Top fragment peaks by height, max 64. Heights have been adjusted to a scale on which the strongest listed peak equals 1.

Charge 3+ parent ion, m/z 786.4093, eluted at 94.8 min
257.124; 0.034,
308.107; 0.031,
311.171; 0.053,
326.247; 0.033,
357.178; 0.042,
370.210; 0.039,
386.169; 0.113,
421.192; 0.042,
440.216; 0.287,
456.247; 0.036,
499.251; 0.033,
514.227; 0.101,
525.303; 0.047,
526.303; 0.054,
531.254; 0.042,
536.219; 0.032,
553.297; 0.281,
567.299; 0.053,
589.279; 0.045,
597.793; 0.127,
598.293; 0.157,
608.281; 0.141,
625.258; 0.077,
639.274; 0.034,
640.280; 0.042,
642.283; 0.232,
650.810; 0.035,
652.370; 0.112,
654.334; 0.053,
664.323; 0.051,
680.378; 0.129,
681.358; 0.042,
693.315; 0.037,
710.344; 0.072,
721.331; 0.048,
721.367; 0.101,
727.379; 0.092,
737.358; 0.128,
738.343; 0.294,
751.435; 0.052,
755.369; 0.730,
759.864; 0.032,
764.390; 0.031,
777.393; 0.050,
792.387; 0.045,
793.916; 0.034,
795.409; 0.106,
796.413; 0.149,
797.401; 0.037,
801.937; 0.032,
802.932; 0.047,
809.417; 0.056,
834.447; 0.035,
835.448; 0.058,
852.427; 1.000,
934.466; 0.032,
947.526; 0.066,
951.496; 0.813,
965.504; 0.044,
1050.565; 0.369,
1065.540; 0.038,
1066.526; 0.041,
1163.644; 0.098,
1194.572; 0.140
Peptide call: DNGVQQIPVNELVVGDLC[+57.0215]FIK
Chance of being right: 99%
Calculated monoisotopic mass: 2356.2097 Da | Precursor error: -1.5 ppm | Cleavages seen: 12 of 20 | Source protein: Calcium-transporting ATPase (B3G3X4) | Location: 188-208 | Precursor neutral mass: 2356.206 Da | Order not shown by the fragments: D1-V4, V13-G15, C18-K21
Explained peaks:
257.124; 0.034 <int QQ>,
308.107; 0.031 <int C[+57.0215]F>,
311.171; 0.053 <int PVN>,
326.247; 0.033 <none>,
357.178; 0.042 <int NEL>,
370.210; 0.039 <int QQI>,
386.169; 0.113 <b4>,
421.192; 0.042 <int LC[+57.0215]F>,
440.216; 0.287 <int PVNE>,
456.247; 0.036 <int VNEL>,
499.251; 0.033 <none>,
514.227; 0.101 <b5>,
525.303; 0.047 <none>,
526.303; 0.054 <none>,
531.254; 0.042 <none>,
536.219; 0.032 <int DLC[+57.0215]F>,
553.297; 0.281 <int PVNEL>,
567.299; 0.053 <y4>,
589.279; 0.045 <none>,
597.793; 0.127 <none>,
598.293; 0.157 <none>,
608.281; 0.141 <none>,
625.258; 0.077 <b6-NH3>,
639.274; 0.034 <none>,
640.280; 0.042 <none>,
642.283; 0.232 <b6>,
650.810; 0.035 <none>,
652.370; 0.112 <int PVNELV>,
654.334; 0.053 <none>,
664.323; 0.051 <none>,
680.378; 0.129 <y5>,
681.358; 0.042 <none>,
693.315; 0.037 <none>,
710.344; 0.072 <none>,
721.331; 0.048 <none>,
721.367; 0.101 <none>,
727.379; 0.092 <a7>,
737.358; 0.128 <b7-H2O>,
738.343; 0.294 <b7-NH3>,
751.435; 0.052 <none>,
755.369; 0.730 <b7>,
759.864; 0.032 <none>,
764.390; 0.031 <none>,
777.393; 0.050 <y6-H2O>,
792.387; 0.045 <none>,
793.916; 0.034 <none>,
795.409; 0.106 <y6>,
796.413; 0.149 <none>,
797.401; 0.037 <none>,
801.937; 0.032 <y14²⁺>,
802.932; 0.047 <none>,
809.417; 0.056 <none>,
834.447; 0.035 <none>,
835.448; 0.058 <none>,
852.427; 1.000 <b8>,
934.466; 0.032 <b9-NH3>,
947.526; 0.066 <none>,
951.496; 0.813 <b9>,
965.504; 0.044 <none>,
1050.565; 0.369 <y9>,
1065.540; 0.038 <b10>,
1066.526; 0.041 <none>,
1163.644; 0.098 <y10>,
1194.572; 0.140 <b11>

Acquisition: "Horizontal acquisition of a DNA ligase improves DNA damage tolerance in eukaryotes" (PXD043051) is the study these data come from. In terms of species, the sample is from Adineta vaga. Experimental condition: material: whole animal soluble protein extract. Cleavage enzyme: trypsin. Tandem mass spectra were obtained on timsTOF Pro.